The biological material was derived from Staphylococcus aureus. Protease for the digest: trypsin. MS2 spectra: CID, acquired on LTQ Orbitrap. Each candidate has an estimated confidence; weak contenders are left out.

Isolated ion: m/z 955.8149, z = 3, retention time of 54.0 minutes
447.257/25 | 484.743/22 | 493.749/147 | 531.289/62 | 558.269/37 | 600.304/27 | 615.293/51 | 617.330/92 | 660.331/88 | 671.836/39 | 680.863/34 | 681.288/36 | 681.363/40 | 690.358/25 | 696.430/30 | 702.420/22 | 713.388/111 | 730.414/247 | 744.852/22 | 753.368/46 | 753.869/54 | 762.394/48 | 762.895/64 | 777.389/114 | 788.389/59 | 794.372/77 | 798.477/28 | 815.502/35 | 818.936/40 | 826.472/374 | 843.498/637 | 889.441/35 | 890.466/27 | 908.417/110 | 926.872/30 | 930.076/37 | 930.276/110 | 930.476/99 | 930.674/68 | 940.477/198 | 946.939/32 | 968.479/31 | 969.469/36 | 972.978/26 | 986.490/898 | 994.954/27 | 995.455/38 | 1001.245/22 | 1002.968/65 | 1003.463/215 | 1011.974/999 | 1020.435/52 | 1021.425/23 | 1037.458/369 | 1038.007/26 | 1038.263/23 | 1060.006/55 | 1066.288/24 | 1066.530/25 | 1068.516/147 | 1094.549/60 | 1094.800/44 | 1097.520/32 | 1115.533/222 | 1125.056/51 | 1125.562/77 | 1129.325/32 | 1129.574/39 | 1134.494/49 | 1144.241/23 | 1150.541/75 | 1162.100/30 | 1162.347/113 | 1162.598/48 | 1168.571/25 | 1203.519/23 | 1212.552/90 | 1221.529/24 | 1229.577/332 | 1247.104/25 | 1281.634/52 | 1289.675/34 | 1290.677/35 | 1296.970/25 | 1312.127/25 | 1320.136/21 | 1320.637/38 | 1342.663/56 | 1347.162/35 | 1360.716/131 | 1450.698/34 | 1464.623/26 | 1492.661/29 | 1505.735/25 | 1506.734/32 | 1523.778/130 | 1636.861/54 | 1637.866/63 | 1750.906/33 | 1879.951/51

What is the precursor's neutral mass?
Using (m/z − 1.00728) × 3, the mass is 2864.423 Da.

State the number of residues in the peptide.
Residue count: 24.

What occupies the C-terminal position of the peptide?
Arginine (R).

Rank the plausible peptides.
IIFNEIIPDSFAYINEPTQENLER
Estimated probability: 99%

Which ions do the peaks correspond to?
y8-H2O²⁺ 484.743
y8²⁺ 493.749
y4 531.289
y9²⁺ 558.269
b5-NH3 600.304
y10²⁺ 615.293
b5 617.330
y5 660.331
y11²⁺ 671.836
internal PDSFAY 681.288
a6 702.420
b6-NH3 713.388
b6 730.414
y12-NH3²⁺ 744.852
y12²⁺ 753.368
y12²⁺ isotope 753.869
y6 788.389
a7 815.502
b7-NH3 826.472
b7 843.498
y7 889.441
y8-H2O 968.479
y8-NH3 969.469
y8 986.490
y17-H2O²⁺ 1002.968
y17-NH3²⁺ 1003.463
y17²⁺ 1011.974
y18-NH3²⁺ 1060.006
y18²⁺ 1068.516
y9-H2O 1097.520
y9 1115.533
y19²⁺ 1125.056
y19²⁺ isotope 1125.562
y10-NH3 1212.552
y10 1229.577
b11 1289.675
b11 isotope 1290.677
y22²⁺ 1320.136
y22²⁺ isotope 1320.637
y11 1342.663
b12 1360.716
y12 1505.735
y12 isotope 1506.734
b13 1523.778
b14 1636.861
b14 isotope 1637.866
b15 1750.906
b16 1879.951

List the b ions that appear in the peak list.
b5, b6, b7, b11, b12, b13, b14, b15 and b16.

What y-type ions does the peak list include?
y4, y5, y6, y7, y8, y9, y10, y11, y12, y17, y18, y19 and y22.

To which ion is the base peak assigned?
mz=1011.974; ion=y17²⁺; description=the last 17 residues (PDSFAYINEPTQENLER), charge 2+